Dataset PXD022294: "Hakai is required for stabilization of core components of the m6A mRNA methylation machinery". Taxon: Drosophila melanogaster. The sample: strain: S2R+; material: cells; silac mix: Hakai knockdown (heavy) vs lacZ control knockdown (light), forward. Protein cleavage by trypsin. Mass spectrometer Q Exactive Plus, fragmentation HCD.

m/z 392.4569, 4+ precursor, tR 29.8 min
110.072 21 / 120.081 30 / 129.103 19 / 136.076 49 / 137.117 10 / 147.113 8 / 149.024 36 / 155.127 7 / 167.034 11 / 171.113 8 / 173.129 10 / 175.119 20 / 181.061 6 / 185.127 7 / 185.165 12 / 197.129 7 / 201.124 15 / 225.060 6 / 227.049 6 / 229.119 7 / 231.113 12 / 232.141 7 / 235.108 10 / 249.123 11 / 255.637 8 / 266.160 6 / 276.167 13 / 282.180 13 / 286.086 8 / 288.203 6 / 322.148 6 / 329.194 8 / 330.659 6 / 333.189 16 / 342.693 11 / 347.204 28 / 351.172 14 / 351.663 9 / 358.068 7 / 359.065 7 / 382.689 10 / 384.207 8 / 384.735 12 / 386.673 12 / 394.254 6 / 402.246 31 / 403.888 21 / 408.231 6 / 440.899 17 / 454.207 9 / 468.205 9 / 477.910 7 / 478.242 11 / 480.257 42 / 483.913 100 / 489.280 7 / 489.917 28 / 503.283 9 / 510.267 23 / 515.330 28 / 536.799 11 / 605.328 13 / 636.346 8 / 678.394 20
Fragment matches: y1 +R (175.12), y2 +L (288.20), y3 +N (402.25), y4 +L (515.33), y5 +Y (678.39), y6++ +H (408.23), y8++ +KE (536.80), y9++ +H (605.33), y9+++ (403.89), y11+++ +EE (489.92), b2 +VE (229.12), a2 (201.12), imm. H (110.07), imm. Y (136.08)
Best match: VEEHKEHYLNLR
Confidence in the match: 99%
Other contenders: none
Formula: C69H107N21O21
Monoisotopic mass: 1565.7950 Da
Mass error: +2.2 ppm
Share of listed intensity explained: 29%
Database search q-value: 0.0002
Protein: Nuclear pore complex protein Nup58 (Nup58, Q9VDV3)
Residues: 477-488